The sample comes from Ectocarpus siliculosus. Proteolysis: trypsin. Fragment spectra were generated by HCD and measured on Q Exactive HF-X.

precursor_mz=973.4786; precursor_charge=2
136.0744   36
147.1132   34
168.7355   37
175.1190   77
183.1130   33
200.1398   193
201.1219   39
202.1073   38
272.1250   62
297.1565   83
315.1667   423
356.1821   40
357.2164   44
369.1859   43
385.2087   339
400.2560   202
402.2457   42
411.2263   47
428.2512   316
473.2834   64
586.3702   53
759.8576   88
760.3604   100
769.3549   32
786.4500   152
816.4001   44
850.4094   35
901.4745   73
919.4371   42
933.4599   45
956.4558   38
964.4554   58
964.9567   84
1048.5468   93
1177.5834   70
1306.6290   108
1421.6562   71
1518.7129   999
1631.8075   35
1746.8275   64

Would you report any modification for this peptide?
The answer is no.

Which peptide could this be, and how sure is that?
AKDIPDEEFDAEIAGGIR
Assignment confidence: 99%
Alternatives: none found

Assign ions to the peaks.
y1 175.12 | y4 402.25 | y5 473.28 | y6 586.37 | y8 786.45 | y9 901.47 | y10 1048.55 | y11 1177.58 | y12 1306.63 | y13 1421.66 | y14 1518.71 | y14^2+ 759.86 | y15 1631.81 | y15^2+ 816.40 | y16 1746.83 | b2 200.14 | b3 315.17 | b4 428.25 | b2-17 183.11 | b3-18 297.16 | b4-17 411.23 | a4 400.26 | KDI internal 357.22 | AEIA internal 385.21 | y14^2+ isotope 760.36